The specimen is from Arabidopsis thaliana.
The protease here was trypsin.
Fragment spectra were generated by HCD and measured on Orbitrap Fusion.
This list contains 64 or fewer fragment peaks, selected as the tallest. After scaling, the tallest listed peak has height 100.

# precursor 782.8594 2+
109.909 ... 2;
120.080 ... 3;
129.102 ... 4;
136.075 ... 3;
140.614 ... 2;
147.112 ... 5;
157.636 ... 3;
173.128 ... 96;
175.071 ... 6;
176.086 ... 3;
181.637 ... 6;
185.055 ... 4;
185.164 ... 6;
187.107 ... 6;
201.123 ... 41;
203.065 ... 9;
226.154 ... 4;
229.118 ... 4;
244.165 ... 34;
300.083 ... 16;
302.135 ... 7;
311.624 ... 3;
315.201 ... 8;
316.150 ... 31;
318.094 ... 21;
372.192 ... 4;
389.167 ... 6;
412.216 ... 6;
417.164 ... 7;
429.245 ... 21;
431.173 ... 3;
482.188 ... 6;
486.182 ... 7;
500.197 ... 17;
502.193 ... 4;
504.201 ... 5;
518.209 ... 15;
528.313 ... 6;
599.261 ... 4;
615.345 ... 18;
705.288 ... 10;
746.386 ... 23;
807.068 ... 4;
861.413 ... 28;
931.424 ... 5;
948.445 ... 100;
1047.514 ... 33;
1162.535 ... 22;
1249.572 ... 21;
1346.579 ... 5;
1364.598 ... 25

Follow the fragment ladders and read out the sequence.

Charge 2+ and m/z 782.8594 put the neutral mass of the precursor at 1563.704 Da.

Starting from water plus a proton (19.018), the y series reads from the C-terminus:
y1 147.112: +128.094 = K
y2 244.165: +97.053 = P
y3 315.201: +71.036 = A
y4 429.245: +114.044 = N
y5 528.313: +99.068 = V
y6 615.345: +87.032 = S
y7 746.386: +131.041 = M
y8 861.413: +115.027 = D
y9 948.445: +87.032 = S
y10 1047.514: +99.069 = V
y11 1162.535: +115.021 = D
y12 1249.572: +87.037 = S
y13 1364.598: +115.026 = D
Taking the last y ion from MH+ leaves 200.11 = a gap consistent with L/I + S, or T + V

With a proton (1.007) as the starting point, the b ladder from the N-terminus reads:
b2 201.123: +200.116 = a gap consistent with L/I + S, or T + V
b3 316.150: +115.027 = D
b5 518.209: +202.059 = a gap consistent with A + M, or C + V, or D + S

Sequence with mass gaps: {200.116}DSDVSDMSVNAPK.

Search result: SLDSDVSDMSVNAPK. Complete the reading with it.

200.116 = SL (calculated 200.116)
The whole peptide comes to 1563.709 Da, against 1563.704 measured.

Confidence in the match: very strong
Fragment assignments: {"147.112": "y1 +K", "244.165": "y2 +P", "315.201": "y3 +A", "429.245": "y4 +N", "528.313": "y5 +V", "615.345": "y6 +S", "746.386": "y7 +M", "861.413": "y8 +D", "948.445": "y9 +S", "1047.514": "y10 +V", "1162.535": "y11 +D", "1249.572": "y12 +S", "1364.598": "y13 +D", "201.123": "b2 +SL", "316.150": "b3 +D", "518.209": "b5 +SD", "129.102": "y1-H2O", "226.154": "y2-H2O", "412.216": "y4-NH3", "931.424": "y9-NH3", "1346.579": "y13-H2O", "500.197": "b5-H2O", "599.261": "b6-H2O", "173.128": "a2", "175.071": "internal DS-CO", "185.055": "internal DS-H2O", "187.107": "internal VS", "203.065": "internal DS", "229.118": "internal LD", "300.083": "internal DSD-H2O", "302.135": "internal SDV", "318.094": "internal DSD", "389.167": "internal SDVS", "417.164": "internal DSDV"}